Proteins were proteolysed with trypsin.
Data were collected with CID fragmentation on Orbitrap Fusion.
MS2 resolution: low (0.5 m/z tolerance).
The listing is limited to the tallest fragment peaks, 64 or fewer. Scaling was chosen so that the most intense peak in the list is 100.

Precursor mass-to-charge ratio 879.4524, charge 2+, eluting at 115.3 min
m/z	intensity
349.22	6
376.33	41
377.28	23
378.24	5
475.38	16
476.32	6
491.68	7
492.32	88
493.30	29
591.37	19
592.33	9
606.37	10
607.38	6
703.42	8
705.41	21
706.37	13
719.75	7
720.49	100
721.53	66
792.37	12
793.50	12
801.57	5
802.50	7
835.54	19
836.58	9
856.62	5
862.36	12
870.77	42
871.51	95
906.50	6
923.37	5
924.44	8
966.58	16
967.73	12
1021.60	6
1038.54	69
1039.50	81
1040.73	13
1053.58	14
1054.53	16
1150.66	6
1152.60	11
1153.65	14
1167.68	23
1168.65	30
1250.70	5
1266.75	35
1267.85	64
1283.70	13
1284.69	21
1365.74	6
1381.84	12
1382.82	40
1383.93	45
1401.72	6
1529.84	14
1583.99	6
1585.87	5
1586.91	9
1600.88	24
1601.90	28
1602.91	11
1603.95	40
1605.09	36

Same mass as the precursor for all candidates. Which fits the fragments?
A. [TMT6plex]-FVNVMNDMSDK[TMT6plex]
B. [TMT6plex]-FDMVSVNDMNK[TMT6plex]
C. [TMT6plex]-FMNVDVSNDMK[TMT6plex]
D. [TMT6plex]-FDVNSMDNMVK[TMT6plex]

D = [TMT6plex]-FDVNSMDNMVK[TMT6plex]. b and y ions with a match: 8 for A, 7 for B, 7 for C and 20 for D.

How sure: 0.99
Interpreted peaks: a1+ = 349.22; y1+ = 376.33; b1+ = 377.28; b1+ M+1 = 378.24; y2+ = 475.38; y2+ M+1 = 476.32; b2+ = 492.32; b2+ M+1 = 493.30; b3+ = 591.37; b3+ M+1 = 592.33; y3+ = 606.37; y4-NH3+ = 703.42; b4+ = 705.41; y4+ = 720.49; b5+ = 792.37; y5+ = 835.54; y5+ M+1 = 836.58; precursor-H2O++ = 870.77; b6-NH3+ = 906.50; b6+ = 923.37; y6+ = 966.58; b7-NH3+ = 1021.60; b7+ = 1038.54; y7+ = 1053.58; y8-NH3+ = 1150.66; b8+ = 1152.60; y8+ = 1167.68; y9+ = 1266.75; b9+ = 1283.70; b10-NH3+ = 1365.74; y10+ = 1381.84; b10+ = 1382.82